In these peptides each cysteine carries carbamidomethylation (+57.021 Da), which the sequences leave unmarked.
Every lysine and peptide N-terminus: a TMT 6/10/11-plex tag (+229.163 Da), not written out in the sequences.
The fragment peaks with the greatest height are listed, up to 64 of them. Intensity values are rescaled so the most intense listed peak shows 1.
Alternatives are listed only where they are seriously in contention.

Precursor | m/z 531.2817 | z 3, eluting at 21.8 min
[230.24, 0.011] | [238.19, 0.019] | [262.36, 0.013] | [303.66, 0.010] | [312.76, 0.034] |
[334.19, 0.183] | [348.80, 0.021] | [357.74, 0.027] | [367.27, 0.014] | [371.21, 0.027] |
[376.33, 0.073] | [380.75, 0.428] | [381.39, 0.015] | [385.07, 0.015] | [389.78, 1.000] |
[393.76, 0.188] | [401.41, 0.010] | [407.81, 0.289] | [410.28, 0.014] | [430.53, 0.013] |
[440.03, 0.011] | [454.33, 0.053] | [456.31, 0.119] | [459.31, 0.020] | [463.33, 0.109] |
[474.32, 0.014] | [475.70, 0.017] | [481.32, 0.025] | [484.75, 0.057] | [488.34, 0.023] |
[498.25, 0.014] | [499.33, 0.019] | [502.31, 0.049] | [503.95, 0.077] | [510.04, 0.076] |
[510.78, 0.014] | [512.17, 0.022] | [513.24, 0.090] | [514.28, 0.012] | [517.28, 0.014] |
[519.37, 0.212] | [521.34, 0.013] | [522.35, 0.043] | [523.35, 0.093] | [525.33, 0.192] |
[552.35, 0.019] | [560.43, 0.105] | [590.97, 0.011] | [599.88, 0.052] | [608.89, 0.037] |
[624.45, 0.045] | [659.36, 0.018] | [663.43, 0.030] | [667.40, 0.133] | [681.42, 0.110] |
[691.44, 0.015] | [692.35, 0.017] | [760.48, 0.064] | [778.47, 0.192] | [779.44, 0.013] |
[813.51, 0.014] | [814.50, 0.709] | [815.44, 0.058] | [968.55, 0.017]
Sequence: HGQDFPGTM(+15.99)K
ID confidence: 99%
Modified residues: oxidation on M9 | Bonds covered: 6 of 9 | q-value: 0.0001 | Organism: Homo sapiens | Neutral mass: 1590.823 Da | Order taken from the database: H1-D4
Labelled peaks:
[230.24, 0.011] "unknown" | [238.19, 0.019] "unknown" | [262.36, 0.013] "unknown" | [303.66, 0.010] "unknown" | [312.76, 0.034] "y3^2+" |
[334.19, 0.183] "b4^2+" | [348.80, 0.021] "unknown" | [357.74, 0.027] "unknown" | [367.27, 0.014] "unknown" | [371.21, 0.027] "unknown" |
[376.33, 0.073] "y1" | [380.75, 0.428] "y5-H2O^2+" | [381.39, 0.015] "unknown" | [385.07, 0.015] "unknown" | [389.78, 1.000] "y5^2+" |
[393.76, 0.188] "unknown" | [401.41, 0.010] "unknown" | [407.81, 0.289] "b5^2+" | [410.28, 0.014] "unknown" | [430.53, 0.013] "unknown" |
[440.03, 0.011] "unknown" | [454.33, 0.053] "y6-H2O^2+" | [456.31, 0.119] "b6^2+" | [459.31, 0.020] "unknown" | [463.33, 0.109] "y6^2+" |
[474.32, 0.014] "unknown" | [475.70, 0.017] "unknown" | [481.32, 0.025] "unknown" | [484.75, 0.057] "b7^2+" | [488.34, 0.023] "unknown" |
[498.25, 0.014] "unknown" | [499.33, 0.019] "unknown" | [502.31, 0.049] "unknown" | [503.95, 0.077] "unknown" | [510.04, 0.076] "unknown" |
[510.78, 0.014] "unknown" | [512.17, 0.022] "unknown" | [513.24, 0.090] "unknown" | [514.28, 0.012] "unknown" | [517.28, 0.014] "unknown" |
[519.37, 0.212] "unknown" | [521.34, 0.013] "unknown" | [522.35, 0.043] "unknown" | [523.35, 0.093] "y2" | [525.33, 0.192] "prec-H2O^3+" |
[552.35, 0.019] "unknown" | [560.43, 0.105] "unknown" | [590.97, 0.011] "unknown" | [599.88, 0.052] "b9-H2O^2+" | [608.89, 0.037] "b9^2+" |
[624.45, 0.045] "y3" | [659.36, 0.018] "unknown" | [663.43, 0.030] "y4-H2O" | [667.40, 0.133] "b4" | [681.42, 0.110] "y4" |
[691.44, 0.015] "unknown" | [692.35, 0.017] "unknown" | [760.48, 0.064] "y5-H2O" | [778.47, 0.192] "y5" | [779.44, 0.013] "y5 isotope" |
[813.51, 0.014] "unknown" | [814.50, 0.709] "b5" | [815.44, 0.058] "b5 isotope" | [968.55, 0.017] "b7"

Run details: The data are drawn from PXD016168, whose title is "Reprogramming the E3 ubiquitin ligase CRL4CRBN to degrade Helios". Organism(s): Homo sapiens. Sample conditions: run type: fraction series; strain: Jurkat; material: cells; health: T-cell acute lymphoblastic leukemia cell line; time: 4 hours; tmt channels: vehicle (DMSO) x3, ALV1 1 µM, ALV2 1 µM; fraction: 10. Peptides were produced with trypsin as the protease. Which instrument and fragmentation? Orbitrap Fusion Lumos and CID. Fragments were measured at unit resolution, so match them within 0.5 m/z.